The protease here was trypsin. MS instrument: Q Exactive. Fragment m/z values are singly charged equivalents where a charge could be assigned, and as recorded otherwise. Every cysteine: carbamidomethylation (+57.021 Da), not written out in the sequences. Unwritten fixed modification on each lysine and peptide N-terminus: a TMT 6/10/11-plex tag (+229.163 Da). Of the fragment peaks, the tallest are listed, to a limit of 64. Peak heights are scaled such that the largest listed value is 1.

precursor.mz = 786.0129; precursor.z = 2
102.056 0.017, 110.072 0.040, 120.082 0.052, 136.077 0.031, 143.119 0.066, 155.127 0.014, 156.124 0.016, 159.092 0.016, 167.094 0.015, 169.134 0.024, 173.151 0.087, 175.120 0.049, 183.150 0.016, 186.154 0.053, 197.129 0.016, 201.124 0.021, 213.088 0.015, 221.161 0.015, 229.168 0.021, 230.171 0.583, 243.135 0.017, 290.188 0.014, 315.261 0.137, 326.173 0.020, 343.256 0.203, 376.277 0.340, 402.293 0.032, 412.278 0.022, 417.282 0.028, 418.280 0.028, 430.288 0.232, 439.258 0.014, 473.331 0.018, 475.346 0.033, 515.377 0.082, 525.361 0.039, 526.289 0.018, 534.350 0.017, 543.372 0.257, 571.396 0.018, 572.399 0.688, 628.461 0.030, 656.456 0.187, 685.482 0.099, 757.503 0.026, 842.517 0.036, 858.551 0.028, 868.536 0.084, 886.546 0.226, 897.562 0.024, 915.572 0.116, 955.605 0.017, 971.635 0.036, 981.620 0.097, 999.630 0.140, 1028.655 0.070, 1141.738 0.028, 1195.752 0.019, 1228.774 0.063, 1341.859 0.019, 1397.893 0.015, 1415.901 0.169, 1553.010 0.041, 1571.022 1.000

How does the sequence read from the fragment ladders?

Neutral mass 1570.011 Da (precursor m/z 786.0129, 2+).

The y ladder begins at 19.018 (water plus a proton) and is read from the C-terminus:
y1 376.277: +357.259 = K(+229.16)
y2 475.346: +99.069 = V
y3 572.399: +97.053 = P
y4 685.482: +113.083 = L/I
y6 915.572: +230.090 = a gap that may be E + T, or M + V (this step gives no order)
y7 1028.655: +113.083 = L/I
y8 1141.738: +113.083 = L/I
y9 1228.774: +87.036 = S
From the final y ion to the full peptide (MH+): 342.24 = L/I with the terminal +229.16

b series, N-terminal end first, starting from the mass of a proton (1.007):
b1 343.256: +342.249 = L/I with the terminal +229.16
b2 430.288: +87.032 = S
b3 543.372: +113.084 = L/I
b4 656.456: +113.084 = L/I
b6 886.546: +230.090 = a gap that may be E + T, or M + V (this step gives no order)
b7 999.630: +113.084 = L/I
b9 1195.752: +196.122 = a gap that may be P + V (this step gives no order)
Gap between the last b ion and the whole peptide (MH+, less water): 357.26 = K(+229.16)

So far the sequence reads LSLL<gap 230.090>LPVK, with masses in place of the unread parts. L is written for L/I.

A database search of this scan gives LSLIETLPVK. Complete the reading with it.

Gap 230.090 -> ET (230.090)
Peptide mass: 1570.011 Da (calculated).

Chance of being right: 99%
Peak annotations: {"102.056": "immonium E", "169.134": "int. PV-CO", "197.129": "int. PV", "201.124": "int. SL", "230.171": "whole tag", "243.135": "int. IE", "315.261": "a1", "343.256": "b1", "376.277": "y1", "402.293": "a2", "412.278": "b2-H2O", "430.288": "b2", "475.346": "y2", "515.377": "a3", "525.361": "b3-H2O", "543.372": "b3", "572.399": "y3", "628.461": "a4", "656.456": "b4", "685.482": "y4", "858.551": "a6", "868.536": "b6-H2O", "886.546": "b6", "897.562": "y6-H2O", "915.572": "y6", "971.635": "a7", "981.620": "b7-H2O", "999.630": "b7", "1028.655": "y7", "1141.738": "y8", "1195.752": "b9", "1228.774": "y9", "1571.022": "prec"}